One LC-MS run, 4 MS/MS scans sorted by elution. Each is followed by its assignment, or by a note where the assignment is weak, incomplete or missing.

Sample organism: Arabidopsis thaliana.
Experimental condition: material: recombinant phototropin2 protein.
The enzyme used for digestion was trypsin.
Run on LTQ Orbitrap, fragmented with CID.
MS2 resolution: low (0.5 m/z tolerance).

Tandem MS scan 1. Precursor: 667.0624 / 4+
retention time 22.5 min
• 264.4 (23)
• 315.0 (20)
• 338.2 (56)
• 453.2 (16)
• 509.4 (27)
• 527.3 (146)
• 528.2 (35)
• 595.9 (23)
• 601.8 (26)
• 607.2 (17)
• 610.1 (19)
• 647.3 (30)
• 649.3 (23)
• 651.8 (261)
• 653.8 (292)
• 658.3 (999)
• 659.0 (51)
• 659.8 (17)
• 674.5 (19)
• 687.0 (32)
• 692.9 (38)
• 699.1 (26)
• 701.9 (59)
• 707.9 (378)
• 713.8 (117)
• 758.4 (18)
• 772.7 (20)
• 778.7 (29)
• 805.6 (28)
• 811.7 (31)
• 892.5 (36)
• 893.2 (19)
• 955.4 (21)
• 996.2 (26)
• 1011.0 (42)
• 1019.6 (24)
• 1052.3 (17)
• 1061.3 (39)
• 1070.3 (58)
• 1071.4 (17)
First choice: not identified

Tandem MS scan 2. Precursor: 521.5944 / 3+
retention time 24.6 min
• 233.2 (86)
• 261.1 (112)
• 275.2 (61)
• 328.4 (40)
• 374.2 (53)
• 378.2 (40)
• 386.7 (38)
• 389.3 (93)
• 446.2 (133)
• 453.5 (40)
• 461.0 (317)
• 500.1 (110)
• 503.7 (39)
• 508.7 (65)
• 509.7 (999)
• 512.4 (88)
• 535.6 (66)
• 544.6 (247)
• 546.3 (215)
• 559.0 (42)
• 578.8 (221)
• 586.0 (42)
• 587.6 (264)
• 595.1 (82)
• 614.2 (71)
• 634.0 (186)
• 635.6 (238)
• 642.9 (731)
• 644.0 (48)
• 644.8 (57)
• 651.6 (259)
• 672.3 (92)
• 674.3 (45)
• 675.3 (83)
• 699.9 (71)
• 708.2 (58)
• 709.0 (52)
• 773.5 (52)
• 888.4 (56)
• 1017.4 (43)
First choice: FLQGPETDQ[Deamidated]ATVQK
Est. probability: 98%
Precursor mass error: -0.7 ppm; Residues the ladder does not order: F1-L2, G4-E6, T7-D8, Q13-K14
Marked peaks:
m/z 233.2: a2
m/z 261.1: b2
m/z 275.2: y2
m/z 374.2: y3
m/z 378.2: b7-H2O++
m/z 386.7: y7-H2O++
m/z 389.3: b3
m/z 446.2: b4 or y8++
m/z 500.1: b9-H2O++
m/z 509.7: b9++
m/z 544.6: b10++
m/z 546.3: y5
m/z 578.8: y11-H2O++
m/z 587.6: y11++
m/z 595.1: b11++
m/z 642.9: y12-H2O++
m/z 644.8: b12++
m/z 651.6: y12++
m/z 672.3: b6
m/z 675.3: y6
m/z 888.4: b8
m/z 1017.4: b9

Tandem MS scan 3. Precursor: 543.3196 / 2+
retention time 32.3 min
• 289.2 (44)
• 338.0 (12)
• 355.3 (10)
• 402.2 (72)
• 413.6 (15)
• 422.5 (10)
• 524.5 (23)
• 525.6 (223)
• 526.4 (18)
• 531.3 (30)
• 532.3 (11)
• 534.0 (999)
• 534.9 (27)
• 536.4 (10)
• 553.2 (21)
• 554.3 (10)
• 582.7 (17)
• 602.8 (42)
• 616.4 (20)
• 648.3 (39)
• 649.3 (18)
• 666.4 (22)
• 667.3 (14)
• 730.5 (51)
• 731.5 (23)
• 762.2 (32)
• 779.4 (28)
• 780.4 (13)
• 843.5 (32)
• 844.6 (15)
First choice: unidentified

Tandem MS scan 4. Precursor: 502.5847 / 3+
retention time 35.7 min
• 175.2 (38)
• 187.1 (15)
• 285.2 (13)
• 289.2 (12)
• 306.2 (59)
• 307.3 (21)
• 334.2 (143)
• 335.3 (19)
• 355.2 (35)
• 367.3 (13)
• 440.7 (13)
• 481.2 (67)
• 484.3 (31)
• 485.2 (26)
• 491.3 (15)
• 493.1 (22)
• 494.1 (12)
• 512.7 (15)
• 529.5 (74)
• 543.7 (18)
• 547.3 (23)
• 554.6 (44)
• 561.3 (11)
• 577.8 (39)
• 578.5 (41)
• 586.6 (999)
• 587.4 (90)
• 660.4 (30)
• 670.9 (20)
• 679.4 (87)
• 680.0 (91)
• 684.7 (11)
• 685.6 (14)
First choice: FWNIFHLQPM[Oxidation]R selected as M+1
Est. probability: 40%
Next best: FWN[Deamidated]IFHLQPM[Oxidation]R, 15%; FWN[Deamidated]LFHLQPM[Oxidation]R, 15%; FWN[Deamidated]IFHLQP[Oxidation]MR, 15%
Marked peaks (top candidate):
m/z 175.2: y1
m/z 306.2: a2
m/z 334.2: b2
m/z 529.5: y8++
m/z 547.3: y4
m/z 586.6: y9++
m/z 660.4: y5
m/z 679.4: y10++